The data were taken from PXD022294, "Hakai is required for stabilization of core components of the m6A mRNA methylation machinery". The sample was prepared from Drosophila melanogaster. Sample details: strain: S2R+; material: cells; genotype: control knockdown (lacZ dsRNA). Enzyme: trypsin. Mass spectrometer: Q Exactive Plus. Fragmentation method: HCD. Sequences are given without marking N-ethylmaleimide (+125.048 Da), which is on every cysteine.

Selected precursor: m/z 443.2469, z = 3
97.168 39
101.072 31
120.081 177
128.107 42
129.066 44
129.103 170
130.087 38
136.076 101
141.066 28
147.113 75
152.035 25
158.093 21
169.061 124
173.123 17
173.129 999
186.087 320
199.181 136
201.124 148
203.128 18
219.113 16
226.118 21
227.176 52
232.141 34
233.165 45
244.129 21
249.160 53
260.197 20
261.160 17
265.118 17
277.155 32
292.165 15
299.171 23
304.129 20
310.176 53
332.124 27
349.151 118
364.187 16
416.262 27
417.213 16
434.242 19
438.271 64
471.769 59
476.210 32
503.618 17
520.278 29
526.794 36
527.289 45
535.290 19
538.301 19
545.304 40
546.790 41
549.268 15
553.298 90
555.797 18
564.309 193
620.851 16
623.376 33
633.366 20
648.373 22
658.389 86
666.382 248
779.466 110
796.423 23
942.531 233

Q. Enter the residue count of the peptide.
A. The peptide has 11 residues.

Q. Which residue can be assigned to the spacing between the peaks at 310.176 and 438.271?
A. The gap amounts to 128.095; the matching residue is lysine (K) at residue mass 128.095.

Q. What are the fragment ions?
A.
  147.113 y1 +K
  310.176 y2 +Y
  438.271 y3 +K
  553.298 y4 +D
  277.155 y4++
  666.382 y5 +L
  779.466 y6 +I
  942.531 y7 +Y
  471.769 y7++
  564.309 y9++ +GQ
  620.851 y10++ +L
  201.124 b2 +SL
  549.268 b5 +GQY
  129.103 y1-H2O
  130.087 y1-NH3
  292.165 y2-H2O
  535.290 y4-H2O
  648.373 y5-H2O
  526.794 y8-H2O++
  527.289 y8-NH3++
  555.797 y9-NH3++
  173.129 a2
  158.093 internal GQ-CO
  186.087 internal GQ
  199.181 internal IL-CO
  227.176 internal IL
  244.129 internal DK
  299.171 internal LGQ
  349.151 internal GQY
  520.278 internal LDKY
  101.072 Imm-Q
  136.076 Imm-Y

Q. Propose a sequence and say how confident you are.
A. SLGQYILDKYK
Estimated probability: 0.99

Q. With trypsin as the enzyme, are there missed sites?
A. Cleavage was missed after K9, for a total of 1.